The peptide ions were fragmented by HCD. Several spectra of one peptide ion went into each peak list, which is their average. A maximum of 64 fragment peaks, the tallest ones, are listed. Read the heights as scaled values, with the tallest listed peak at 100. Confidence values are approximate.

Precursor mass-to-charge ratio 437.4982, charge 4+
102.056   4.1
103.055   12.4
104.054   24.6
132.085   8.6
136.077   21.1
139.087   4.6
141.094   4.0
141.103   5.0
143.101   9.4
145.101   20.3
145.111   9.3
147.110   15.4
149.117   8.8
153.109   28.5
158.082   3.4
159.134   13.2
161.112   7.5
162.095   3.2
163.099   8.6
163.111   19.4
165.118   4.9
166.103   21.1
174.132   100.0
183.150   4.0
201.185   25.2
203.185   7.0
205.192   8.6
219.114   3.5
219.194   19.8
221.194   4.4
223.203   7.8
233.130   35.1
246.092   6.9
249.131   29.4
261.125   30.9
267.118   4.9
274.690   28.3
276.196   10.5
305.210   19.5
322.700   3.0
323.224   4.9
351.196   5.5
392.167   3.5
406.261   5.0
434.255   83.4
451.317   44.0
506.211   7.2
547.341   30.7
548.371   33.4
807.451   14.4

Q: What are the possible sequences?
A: (+304.21)-ELPYMNFPK(+304.21)
Chance of being right: 99%
Runners-up: n/a

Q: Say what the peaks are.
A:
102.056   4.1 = E immonium
103.055   12.4 = n/a
104.054   24.6 = M immonium
132.085   8.6 = n/a
136.077   21.1 = Y immonium
139.087   4.6 = n/a
141.094   4.0 = n/a
141.103   5.0 = n/a
143.101   9.4 = n/a
145.101   20.3 = n/a
145.111   9.3 = n/a
147.110   15.4 = n/a
149.117   8.8 = n/a
153.109   28.5 = n/a
158.082   3.4 = n/a
159.134   13.2 = n/a
161.112   7.5 = n/a
162.095   3.2 = n/a
163.099   8.6 = n/a
163.111   19.4 = n/a
165.118   4.9 = n/a
166.103   21.1 = n/a
174.132   100.0 = n/a
183.150   4.0 = n/a
201.185   25.2 = n/a
203.185   7.0 = n/a
205.192   8.6 = n/a
219.114   3.5 = n/a
219.194   19.8 = n/a
221.194   4.4 = n/a
223.203   7.8 = n/a
233.130   35.1 = n/a
246.092   6.9 = n/a
249.131   29.4 = n/a
261.125   30.9 = n/a
267.118   4.9 = n/a
274.690   28.3 = y2²⁺
276.196   10.5 = n/a
305.210   19.5 = cleaved tag
322.700   3.0 = n/a
323.224   4.9 = n/a
351.196   5.5 = n/a
392.167   3.5 = int PYM
406.261   5.0 = a1
434.255   83.4 = b1
451.317   44.0 = y1
506.211   7.2 = int PYMN
547.341   30.7 = b2
548.371   33.4 = y2
807.451   14.4 = b4

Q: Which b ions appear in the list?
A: b1, b2 and b4.

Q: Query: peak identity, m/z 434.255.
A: The peak at m/z 434.255 is assigned to b1, which represents the first residue (E), charge 1+.

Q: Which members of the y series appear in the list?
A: y1 and y2.

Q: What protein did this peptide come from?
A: Phosphoenolpyruvate-protein phosphotransferase (ptsI, P08839), residues 341 to 349.